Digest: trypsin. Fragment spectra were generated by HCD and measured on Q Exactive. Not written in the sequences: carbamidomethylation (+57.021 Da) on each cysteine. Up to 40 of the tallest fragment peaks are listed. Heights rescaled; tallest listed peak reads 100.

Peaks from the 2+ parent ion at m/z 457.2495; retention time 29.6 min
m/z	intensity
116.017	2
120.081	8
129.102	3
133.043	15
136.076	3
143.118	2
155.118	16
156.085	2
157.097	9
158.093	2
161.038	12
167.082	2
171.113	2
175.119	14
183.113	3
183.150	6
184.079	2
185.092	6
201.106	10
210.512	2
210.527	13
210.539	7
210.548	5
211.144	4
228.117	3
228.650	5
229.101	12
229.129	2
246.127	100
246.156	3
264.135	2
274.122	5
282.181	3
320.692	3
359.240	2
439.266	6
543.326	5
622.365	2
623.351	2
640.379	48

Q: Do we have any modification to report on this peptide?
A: Negative.

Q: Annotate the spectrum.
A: 133.043 a1; 157.097 int(PS-CO); 158.093 y1-NH3; 167.082 int(PS-H2O); 175.119 y1; 183.150 int(LP-CO); 185.092 int(PS); 211.144 int(LP); 228.650 y4^2+; 229.129 y2-NH3; 246.127 a2; 246.156 y2; 274.122 b2; 282.181 int(PLA); 320.692 y6^2+; 359.240 y3; 439.266 y4-NH3; 543.326 y5; 622.365 y6-H2O; 623.351 y6-NH3; 640.379 y6

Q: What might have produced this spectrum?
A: CLPSPLAR
Probability: 0.99
Next best: nothing close